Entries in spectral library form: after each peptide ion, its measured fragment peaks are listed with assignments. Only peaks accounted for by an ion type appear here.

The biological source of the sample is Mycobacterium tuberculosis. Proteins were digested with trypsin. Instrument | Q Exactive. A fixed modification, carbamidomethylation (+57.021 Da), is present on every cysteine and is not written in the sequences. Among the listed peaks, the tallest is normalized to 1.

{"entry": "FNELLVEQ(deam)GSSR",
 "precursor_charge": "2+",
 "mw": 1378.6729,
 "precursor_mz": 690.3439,
 "mz": [763.369,876.451,175.121,262.120,664.284,535.244,245.092],
 "rel": [1.00,0.98,0.84,0.78,0.51,0.46,0.40],
 "assignment": ["y7","y8","y1","b2","y6","y5","b2-NH3"]}
Confidence: 90%